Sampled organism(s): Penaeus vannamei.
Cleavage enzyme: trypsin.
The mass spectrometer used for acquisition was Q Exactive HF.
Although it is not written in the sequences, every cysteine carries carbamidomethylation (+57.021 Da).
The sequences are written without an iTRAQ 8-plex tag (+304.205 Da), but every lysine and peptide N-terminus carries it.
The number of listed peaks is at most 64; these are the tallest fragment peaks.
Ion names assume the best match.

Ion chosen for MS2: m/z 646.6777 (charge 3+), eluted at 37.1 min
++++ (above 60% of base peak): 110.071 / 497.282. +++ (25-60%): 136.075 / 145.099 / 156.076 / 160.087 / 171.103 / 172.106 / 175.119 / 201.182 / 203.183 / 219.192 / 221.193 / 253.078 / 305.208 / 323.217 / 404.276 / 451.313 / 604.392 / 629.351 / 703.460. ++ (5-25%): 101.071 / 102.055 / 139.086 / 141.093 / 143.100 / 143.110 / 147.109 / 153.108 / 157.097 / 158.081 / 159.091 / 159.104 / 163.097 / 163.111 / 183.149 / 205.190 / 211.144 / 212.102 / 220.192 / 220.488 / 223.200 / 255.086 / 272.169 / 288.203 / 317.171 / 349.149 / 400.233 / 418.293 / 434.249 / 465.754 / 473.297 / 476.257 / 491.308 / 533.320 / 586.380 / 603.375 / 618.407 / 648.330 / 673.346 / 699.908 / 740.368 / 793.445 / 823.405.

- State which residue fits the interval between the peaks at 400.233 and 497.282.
  For a gap of 97.049, the match is proline (P), with residue mass 97.053.

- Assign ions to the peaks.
  - 101.071: imm. Q
- 102.055: imm. E
- 136.075: imm. Y
- 175.119: y1
- 349.149: YGQ internal
- 400.233: y4
- 404.276: b1
- 473.297: b2-H2O
- 491.308: b2
- 497.282: y5
- 586.380: b3-H2O
- 604.392: b3
- 703.460: b4
- 740.368: y7
- 823.405: y8-CH4SO

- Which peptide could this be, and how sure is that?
  VSLVYGQM[Oxidation]NEPPGAR - probable, 90%

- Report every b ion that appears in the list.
  b1, b2, b3 and b4.